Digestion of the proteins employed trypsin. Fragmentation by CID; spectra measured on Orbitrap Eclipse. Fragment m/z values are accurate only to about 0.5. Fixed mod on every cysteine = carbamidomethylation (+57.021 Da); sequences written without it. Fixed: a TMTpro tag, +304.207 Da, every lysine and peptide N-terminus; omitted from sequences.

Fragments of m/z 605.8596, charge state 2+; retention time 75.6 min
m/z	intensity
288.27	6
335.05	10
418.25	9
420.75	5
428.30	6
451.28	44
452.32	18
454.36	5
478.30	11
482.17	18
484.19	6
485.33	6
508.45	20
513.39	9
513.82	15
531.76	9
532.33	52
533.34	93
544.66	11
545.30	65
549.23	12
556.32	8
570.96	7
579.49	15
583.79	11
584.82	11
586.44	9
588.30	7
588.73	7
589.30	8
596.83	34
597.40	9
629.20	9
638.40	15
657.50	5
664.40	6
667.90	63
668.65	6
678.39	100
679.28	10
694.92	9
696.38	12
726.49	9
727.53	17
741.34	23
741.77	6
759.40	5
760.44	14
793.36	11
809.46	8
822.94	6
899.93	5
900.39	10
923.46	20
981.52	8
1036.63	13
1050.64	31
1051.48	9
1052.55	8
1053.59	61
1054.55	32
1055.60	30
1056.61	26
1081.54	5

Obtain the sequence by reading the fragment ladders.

The uncharged mass of the precursor at m/z 605.8596 (2+) is 1209.705 Da.

y series read C-terminus first; origin at water plus a proton (19.018):
y2 288.27: +269.25 = a gap, perhaps L/I + R
y(n) 678.39: +390.12 = residues not identified by this step
y(n) 793.36: +114.97 = D
MH+ minus the last y ion: 417.35 = L/I with the terminal +304.21

b series (read from the N-terminus; start 1.007, a proton):
b1 418.25: +417.24 = L/I with the terminal +304.21
b2 533.34: +115.09 = D
b3 696.38: +163.04 = Y
b4 809.46: +113.08 = L/I
b5 923.46: +114.00 = N
b6 1036.63: +113.17 = L/I
Whole peptide (MH+, less water) minus the last b ion: 156.07 = R

The matched peptide is IDYLNLR, calculated mass 1209.704 Da. The masses do not tell L from I, so that choice is not read from the ladders.

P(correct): 99%
Fragment ions: y2 (288.27); b1 (418.25); b2 (533.34); precursor-H2O++ (596.83); y5 (678.39); y5 iso1 (679.28); b3 (696.38); y6 (793.36); b4 (809.46); b5 (923.46); b6 (1036.63)